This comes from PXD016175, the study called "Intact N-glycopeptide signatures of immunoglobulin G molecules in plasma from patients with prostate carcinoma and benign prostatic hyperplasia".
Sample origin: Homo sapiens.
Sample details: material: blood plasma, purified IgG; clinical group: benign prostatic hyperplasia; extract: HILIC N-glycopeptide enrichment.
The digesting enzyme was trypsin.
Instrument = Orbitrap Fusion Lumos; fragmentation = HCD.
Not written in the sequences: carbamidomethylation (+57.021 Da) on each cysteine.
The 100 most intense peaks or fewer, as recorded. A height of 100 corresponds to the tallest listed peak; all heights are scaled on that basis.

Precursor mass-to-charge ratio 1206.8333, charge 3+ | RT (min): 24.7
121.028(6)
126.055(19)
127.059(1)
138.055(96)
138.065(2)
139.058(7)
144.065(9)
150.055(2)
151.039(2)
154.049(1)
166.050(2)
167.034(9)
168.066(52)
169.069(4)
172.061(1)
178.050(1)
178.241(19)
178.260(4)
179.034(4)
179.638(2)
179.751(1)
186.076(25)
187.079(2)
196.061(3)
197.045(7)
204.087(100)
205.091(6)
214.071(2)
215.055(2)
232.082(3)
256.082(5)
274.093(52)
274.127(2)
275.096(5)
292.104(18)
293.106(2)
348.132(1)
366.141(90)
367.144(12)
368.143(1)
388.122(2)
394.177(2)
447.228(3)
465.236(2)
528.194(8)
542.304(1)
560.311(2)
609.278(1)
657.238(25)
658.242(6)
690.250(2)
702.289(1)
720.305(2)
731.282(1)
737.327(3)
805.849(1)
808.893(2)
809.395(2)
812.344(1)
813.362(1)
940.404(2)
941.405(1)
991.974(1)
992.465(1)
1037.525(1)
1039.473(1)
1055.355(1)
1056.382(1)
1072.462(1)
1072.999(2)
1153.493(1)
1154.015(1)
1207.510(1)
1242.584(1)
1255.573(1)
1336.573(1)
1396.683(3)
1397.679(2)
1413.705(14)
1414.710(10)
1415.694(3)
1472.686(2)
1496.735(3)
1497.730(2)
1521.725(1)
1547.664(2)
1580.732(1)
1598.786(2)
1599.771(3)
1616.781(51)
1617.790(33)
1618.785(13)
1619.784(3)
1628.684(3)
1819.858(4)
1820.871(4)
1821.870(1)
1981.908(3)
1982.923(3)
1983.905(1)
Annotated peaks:
138.06: oxonium HexNAc fragment
139.06: oxonium HexNAc fragment iso1
144.07: oxonium HexNAc fragment
168.07: oxonium HexNAc-2H2O
169.07: oxonium HexNAc-2H2O iso1
186.08: oxonium HexNAc-H2O
187.08: oxonium HexNAc-H2O iso1
204.09: oxonium HexNAc
205.09: oxonium HexNAc iso1
274.09: oxonium NeuAc-H2O
275.10: oxonium NeuAc-H2O iso1
292.10: oxonium NeuAc
293.11: oxonium NeuAc iso1
366.14: oxonium HexHexNAc
367.14: oxonium HexHexNAc iso1
394.18: y3
447.23: b4-H2O
465.24: b4
528.19: oxonium Hex2HexNAc
560.31: b5-H2O
657.24: oxonium HexHexNAcNeuAc
658.24: oxonium HexHexNAcNeuAc iso1
720.31: y6-NH3
737.33: y6
808.89: Y1^2
809.40: Y1^2 iso1
1153.49: Y5^2
1413.71: Y0
1414.71: Y0 iso1
1616.78: Y1
1617.79: Y1 iso1
1618.79: Y1 iso2
1619.78: Y1 iso3
1819.86: Y2
1820.87: Y2 iso1
1821.87: Y2 iso2
1981.91: Y3
1982.92: Y3 iso1
Proposed peptide: ITYSIVQTN[Glycan:HexNAc4Hex5NeuAc2]CSK (90%)
Modified residues: an N-glycan of composition HexNAc4Hex5NeuAc2 on N9
Molecular formula: C144H236N22O82S
Calculated monoisotopic mass: 3617.4694 Da
Precursor error: +2.4 ppm
Share of listed intensity explained: 81%
Species: Homo sapiens
Order not fixed by the main ion series: I1-S4, I5-V6, Q7-N9, C10-K12